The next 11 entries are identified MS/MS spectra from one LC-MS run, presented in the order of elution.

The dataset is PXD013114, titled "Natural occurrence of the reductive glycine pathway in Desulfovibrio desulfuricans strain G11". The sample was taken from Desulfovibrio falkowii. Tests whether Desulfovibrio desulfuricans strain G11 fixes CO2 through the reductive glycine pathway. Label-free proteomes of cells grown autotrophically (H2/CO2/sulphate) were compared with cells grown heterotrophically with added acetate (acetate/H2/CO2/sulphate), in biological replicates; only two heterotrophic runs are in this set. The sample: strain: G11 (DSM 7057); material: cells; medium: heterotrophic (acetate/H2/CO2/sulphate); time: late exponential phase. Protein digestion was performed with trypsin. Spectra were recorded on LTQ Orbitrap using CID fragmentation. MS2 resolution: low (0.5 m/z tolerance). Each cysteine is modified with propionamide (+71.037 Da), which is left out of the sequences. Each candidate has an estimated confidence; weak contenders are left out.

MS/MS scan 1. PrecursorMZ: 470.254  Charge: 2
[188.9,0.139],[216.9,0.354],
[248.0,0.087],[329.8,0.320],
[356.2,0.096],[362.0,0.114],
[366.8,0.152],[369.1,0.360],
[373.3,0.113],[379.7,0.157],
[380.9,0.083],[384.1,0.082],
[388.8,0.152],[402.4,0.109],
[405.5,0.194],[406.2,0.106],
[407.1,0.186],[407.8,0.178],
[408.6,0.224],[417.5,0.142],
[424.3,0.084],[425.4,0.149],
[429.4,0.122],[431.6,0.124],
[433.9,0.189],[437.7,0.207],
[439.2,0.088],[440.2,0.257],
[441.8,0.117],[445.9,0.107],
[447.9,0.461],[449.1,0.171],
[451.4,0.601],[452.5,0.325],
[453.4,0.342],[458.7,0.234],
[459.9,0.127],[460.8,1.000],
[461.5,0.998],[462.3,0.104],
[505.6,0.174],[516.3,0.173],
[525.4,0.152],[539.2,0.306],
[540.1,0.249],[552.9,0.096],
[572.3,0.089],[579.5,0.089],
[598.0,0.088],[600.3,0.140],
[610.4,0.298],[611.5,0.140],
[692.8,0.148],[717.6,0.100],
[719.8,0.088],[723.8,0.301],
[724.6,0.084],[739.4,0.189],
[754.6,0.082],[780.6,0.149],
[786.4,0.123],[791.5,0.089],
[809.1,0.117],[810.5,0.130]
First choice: SEIAGIGHR [95%]
Formula: C39H66N14O13 | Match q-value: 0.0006 | Taxon: Desulfovibrio falkowii | Measured neutral mass: 938.493 Da
Interpreted peaks:
188.9  a2
216.9  b2
369.1  y3
440.2  b5-H2O
460.8  p-H2O++
539.2  y5
610.4  y6 or b7-H2O

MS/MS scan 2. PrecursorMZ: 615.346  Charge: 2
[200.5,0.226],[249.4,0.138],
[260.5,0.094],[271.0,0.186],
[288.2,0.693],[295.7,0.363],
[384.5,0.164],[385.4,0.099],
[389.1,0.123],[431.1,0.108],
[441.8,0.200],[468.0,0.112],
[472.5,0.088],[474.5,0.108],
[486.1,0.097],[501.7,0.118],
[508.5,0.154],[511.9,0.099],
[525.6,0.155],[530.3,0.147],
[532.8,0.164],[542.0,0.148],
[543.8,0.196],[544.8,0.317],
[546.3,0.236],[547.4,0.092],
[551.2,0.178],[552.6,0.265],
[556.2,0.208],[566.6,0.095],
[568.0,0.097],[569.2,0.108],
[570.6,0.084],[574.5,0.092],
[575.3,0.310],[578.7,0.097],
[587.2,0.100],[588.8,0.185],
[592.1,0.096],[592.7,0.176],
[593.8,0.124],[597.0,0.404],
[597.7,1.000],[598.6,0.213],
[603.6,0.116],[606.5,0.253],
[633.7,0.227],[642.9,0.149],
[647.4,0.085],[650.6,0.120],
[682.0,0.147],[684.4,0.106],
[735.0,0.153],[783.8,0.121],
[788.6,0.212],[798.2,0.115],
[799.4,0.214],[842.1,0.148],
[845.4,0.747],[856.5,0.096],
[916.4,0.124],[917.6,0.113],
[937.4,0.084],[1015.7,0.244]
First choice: ITVAGGGSGVGVQK [99%]
Formula: C52H92N16O18 | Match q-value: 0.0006 | Taxon: Desulfovibrio falkowii | Measured neutral mass: 1228.677 Da
Interpreted peaks:
431.1  y4
508.5  y12++
530.3  y5
556.2  b7
587.2  y6
606.5  p-H2O++
788.6  y9
799.4  b10
845.4  y10
856.5  b11
916.4  y11
937.4  b12-H2O
1015.7  y12

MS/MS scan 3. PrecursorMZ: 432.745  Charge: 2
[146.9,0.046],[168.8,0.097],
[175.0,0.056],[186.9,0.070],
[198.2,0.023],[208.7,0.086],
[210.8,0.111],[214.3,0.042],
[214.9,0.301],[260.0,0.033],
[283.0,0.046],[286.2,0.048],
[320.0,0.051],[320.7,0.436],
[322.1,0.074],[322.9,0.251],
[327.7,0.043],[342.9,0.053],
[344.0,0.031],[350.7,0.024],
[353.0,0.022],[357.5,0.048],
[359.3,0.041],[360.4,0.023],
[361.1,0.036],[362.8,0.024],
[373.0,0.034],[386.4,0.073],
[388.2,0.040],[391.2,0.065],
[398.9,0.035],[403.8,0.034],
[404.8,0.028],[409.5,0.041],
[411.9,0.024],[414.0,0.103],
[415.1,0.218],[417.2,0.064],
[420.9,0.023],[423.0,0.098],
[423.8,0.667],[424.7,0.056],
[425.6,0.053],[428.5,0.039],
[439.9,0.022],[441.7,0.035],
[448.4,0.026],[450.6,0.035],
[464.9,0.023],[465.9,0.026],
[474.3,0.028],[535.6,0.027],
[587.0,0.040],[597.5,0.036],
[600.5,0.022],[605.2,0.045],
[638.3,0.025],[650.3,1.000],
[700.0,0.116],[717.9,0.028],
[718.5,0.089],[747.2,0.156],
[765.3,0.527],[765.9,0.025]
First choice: VDGGYLIK [95%]
Formula: C40H65N9O12 | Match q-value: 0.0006 | Taxon: Desulfovibrio falkowii | Measured neutral mass: 863.475 Da
Interpreted peaks:
186.9  a2
214.9  b2
260.0  y2
423.8  p-H2O++
605.2  b6
650.3  y6
718.5  b7
747.2  y7-H2O
765.3  y7

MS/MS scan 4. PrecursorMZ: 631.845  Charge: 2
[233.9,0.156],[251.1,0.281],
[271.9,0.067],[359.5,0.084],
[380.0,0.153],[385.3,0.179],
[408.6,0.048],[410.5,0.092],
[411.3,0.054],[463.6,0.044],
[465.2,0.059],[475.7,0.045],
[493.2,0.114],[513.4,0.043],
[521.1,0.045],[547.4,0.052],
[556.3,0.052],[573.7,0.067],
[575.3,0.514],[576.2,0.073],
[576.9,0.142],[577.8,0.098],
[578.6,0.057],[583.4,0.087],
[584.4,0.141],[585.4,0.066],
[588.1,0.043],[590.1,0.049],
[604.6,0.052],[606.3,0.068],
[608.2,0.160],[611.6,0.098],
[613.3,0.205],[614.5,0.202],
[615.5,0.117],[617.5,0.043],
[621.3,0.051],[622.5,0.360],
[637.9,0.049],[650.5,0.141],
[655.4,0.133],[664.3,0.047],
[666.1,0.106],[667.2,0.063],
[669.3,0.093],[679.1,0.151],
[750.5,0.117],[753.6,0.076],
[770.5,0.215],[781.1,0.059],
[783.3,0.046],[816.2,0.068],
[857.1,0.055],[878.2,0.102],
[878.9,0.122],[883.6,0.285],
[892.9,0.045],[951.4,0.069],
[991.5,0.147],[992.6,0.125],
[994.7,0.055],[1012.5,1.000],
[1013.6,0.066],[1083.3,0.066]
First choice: IHELDAAQLPR [99%]
Formula: C55H91N17O17 | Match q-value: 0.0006 | Taxon: Desulfovibrio falkowii | Measured neutral mass: 1261.675 Da
Interpreted peaks:
251.1  b2
380.0  b3
385.3  y3
465.2  a4
493.2  b4
513.4  y4
575.3  y10++
584.4  y5
585.4  y5 M+1
608.2  b5
622.5  p-H2O++
655.4  y6
750.5  b7
770.5  y7
878.2  b8
883.6  y8
991.5  b9
1012.5  y9
1013.6  y9 M+1

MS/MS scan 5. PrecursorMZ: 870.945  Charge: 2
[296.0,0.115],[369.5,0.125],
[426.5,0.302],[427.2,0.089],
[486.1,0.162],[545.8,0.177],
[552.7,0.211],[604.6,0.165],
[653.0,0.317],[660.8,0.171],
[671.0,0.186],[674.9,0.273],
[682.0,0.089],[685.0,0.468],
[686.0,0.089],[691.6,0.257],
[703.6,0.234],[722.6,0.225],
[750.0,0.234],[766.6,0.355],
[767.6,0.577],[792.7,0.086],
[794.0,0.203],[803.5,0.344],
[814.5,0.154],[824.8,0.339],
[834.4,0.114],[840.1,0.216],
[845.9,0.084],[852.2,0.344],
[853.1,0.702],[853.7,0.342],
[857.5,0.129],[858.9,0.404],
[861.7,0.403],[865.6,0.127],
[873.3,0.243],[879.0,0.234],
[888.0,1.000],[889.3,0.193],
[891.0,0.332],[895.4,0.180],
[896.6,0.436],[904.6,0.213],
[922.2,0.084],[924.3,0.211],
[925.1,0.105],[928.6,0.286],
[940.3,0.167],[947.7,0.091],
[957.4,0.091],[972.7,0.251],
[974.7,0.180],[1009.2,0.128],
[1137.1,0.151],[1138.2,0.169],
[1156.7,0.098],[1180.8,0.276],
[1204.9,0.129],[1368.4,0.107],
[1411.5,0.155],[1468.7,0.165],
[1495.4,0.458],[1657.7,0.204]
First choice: AGDEVLFNKYAGTEVK [90%]
Formula: C78H121N19O26 | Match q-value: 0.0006 | Taxon: Desulfovibrio falkowii | Measured neutral mass: 1739.875 Da
Interpreted peaks:
685.0  y12++
767.6  y7
861.7  p-H2O++
895.4  y8
957.4  b9-NH3
974.7  b9
1156.7  y10

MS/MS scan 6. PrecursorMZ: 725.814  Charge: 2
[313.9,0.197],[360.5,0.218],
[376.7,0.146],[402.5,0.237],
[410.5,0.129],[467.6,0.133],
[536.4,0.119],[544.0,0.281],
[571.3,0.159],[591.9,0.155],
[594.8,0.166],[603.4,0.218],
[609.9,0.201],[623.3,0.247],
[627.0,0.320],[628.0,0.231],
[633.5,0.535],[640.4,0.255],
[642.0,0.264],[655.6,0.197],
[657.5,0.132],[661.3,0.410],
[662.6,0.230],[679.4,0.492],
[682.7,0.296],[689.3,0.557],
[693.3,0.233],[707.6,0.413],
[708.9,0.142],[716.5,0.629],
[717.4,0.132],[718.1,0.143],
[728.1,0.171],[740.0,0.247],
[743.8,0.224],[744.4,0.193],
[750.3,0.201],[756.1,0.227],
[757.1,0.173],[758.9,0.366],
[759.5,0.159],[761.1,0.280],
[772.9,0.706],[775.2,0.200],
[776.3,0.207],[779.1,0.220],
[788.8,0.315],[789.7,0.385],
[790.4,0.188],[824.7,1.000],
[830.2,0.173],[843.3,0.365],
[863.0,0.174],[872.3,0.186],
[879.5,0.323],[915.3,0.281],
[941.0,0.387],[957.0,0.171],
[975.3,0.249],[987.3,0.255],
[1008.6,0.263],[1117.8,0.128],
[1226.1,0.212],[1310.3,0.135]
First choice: MNFAYYPGCSAR [90%]
Formula: C64H91N17O18S2 | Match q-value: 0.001 | Taxon: Desulfovibrio falkowii | Measured neutral mass: 1449.613 Da
Interpreted peaks:
603.4  y10++
627.0  b5
661.3  y6
716.5  p-H2O++
790.4  b6
987.3  y8

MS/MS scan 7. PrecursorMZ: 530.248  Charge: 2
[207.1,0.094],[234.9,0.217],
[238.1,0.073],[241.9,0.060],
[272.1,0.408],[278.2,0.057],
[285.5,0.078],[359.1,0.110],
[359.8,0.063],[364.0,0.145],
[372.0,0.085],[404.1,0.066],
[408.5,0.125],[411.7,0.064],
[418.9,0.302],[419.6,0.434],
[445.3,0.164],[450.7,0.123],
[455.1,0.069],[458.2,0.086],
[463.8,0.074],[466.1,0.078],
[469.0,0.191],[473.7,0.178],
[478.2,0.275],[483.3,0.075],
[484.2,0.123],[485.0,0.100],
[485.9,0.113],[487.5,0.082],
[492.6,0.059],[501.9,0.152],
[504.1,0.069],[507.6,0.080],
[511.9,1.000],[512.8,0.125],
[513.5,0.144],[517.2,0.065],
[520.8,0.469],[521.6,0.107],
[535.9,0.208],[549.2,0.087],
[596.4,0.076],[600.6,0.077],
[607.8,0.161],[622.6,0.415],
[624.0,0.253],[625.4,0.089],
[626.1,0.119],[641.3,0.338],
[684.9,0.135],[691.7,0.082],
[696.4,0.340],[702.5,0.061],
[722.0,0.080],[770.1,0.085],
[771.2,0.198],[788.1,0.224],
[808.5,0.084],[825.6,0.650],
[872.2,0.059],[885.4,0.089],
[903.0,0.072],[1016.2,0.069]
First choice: SFENYFPR [99%]
Formula: C50H66N12O14 | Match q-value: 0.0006 | Taxon: Desulfovibrio falkowii | Measured neutral mass: 1058.481 Da
Interpreted peaks:
207.1  a2
234.9  b2
272.1  y2
364.0  b3
418.9  y3
478.2  b4
520.8  p-H2O++
641.3  b5
696.4  y5
788.1  b6
825.6  y6
885.4  b7

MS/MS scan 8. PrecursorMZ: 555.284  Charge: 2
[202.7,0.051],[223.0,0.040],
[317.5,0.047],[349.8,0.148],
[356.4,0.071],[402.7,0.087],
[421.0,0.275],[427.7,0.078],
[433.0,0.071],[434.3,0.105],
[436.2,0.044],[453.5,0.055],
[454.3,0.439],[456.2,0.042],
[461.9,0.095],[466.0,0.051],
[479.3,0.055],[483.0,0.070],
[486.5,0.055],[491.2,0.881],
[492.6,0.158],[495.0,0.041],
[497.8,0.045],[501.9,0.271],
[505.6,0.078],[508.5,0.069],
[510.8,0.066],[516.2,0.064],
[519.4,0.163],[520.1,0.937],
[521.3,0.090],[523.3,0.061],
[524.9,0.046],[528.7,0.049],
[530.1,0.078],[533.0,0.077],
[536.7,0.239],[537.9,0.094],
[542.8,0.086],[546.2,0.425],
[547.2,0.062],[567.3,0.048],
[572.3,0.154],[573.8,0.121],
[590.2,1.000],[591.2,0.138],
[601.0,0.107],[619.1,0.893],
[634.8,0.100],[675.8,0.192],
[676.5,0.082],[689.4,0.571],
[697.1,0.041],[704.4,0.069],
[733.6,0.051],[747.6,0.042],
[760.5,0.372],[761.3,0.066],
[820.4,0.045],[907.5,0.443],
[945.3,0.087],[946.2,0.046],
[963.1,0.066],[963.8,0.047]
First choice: SDFAVVGTWK [99%]
Formula: C52H76N12O15 | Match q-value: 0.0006 | Measured neutral mass: 1108.553 Da
Interpreted peaks:
349.8  b3
421.0  b4
434.3  y3
454.3  y8++
491.2  y4
520.1  b5
521.3  b5 M+1
546.2  p-H2O++
572.3  y5-H2O
590.2  y5
591.2  y5 M+1
619.1  b6
676.5  b7
689.4  y6
760.5  y7
761.3  y7 M+1
907.5  y8
945.3  b9-H2O
946.2  b9-H2O M+1

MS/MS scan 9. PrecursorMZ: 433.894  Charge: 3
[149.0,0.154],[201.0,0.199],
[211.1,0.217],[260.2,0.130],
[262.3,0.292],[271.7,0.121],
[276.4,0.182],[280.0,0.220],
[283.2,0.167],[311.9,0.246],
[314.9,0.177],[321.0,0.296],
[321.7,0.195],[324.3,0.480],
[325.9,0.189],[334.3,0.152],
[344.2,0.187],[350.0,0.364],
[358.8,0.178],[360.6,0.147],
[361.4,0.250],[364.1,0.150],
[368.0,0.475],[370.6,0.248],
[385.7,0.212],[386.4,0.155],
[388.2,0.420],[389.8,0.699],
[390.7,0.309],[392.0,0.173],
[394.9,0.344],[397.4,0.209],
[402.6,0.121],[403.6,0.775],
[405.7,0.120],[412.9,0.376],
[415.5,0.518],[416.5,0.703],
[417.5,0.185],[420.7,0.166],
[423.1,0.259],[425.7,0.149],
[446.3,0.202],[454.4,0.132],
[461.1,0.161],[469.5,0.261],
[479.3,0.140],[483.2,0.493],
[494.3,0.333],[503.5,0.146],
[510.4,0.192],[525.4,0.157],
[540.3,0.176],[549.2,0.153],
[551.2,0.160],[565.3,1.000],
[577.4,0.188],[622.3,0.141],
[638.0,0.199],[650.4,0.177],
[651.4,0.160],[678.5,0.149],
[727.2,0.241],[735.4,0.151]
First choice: AHGAGLDLAAFEK [99%]
Formula: C58H90N16O18 | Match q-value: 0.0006 | Taxon: Desulfovibrio falkowii | Measured neutral mass: 1298.660 Da
Interpreted peaks:
311.9  b7++
368.0  b8++
394.9  b9-H2O++
397.4  y7++
403.6  b9++
423.1  y3
494.3  y4
565.3  y5
577.4  b12++
622.3  b7
678.5  y6
735.4  b8

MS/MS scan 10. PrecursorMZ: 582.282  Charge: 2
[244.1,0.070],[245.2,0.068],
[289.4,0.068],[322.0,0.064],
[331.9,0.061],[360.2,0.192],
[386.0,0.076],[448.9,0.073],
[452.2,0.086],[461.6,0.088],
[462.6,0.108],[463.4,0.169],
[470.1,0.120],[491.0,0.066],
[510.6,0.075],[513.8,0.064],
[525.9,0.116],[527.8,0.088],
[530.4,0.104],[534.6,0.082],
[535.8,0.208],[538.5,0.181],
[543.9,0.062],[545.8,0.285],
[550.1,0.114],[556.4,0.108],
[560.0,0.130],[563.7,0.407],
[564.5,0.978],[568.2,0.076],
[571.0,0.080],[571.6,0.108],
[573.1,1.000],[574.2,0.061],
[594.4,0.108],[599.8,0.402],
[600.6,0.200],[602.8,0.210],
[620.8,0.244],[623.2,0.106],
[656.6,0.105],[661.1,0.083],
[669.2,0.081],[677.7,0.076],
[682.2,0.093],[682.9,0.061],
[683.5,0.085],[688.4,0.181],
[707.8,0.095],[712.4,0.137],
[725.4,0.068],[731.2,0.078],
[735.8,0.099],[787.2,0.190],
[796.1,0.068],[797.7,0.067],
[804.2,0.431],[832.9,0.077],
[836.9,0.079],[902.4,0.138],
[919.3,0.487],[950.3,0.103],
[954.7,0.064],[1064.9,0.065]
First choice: TAISNIGFDPE [90%]
Formula: C51H78N12O19 | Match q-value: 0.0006 | Taxon: Desulfovibrio falkowii | Measured neutral mass: 1162.549 Da
Interpreted peaks:
360.2  y3
564.5  y5
573.1  p-H2O++
902.4  b9-NH3
919.3  b9

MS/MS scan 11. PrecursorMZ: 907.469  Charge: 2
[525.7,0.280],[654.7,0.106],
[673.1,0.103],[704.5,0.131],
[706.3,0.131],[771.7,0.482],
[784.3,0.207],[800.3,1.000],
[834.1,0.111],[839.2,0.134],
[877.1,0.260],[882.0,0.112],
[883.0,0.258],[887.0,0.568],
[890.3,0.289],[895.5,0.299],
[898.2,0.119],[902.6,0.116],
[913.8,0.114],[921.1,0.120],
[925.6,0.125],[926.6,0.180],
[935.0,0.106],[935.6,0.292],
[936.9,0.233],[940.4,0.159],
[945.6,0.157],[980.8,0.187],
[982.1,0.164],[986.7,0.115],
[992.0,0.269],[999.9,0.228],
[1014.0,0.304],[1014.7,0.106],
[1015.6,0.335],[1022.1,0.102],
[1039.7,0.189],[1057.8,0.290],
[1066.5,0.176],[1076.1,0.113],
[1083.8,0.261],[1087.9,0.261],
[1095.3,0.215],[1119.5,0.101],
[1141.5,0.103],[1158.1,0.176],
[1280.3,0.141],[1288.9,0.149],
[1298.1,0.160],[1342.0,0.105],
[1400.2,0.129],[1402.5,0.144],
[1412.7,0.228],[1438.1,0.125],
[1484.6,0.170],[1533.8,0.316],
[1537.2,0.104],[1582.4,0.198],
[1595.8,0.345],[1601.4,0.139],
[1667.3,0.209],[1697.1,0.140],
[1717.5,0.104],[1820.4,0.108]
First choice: IEVALMDELPADDAIAK [90%]
Formula: C79H132N18O28S | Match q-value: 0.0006 | Taxon: Desulfovibrio falkowii | Measured neutral mass: 1812.923 Da
Interpreted peaks:
800.3  y8
895.5  y9-H2O
1014.7  b9
1412.7  b13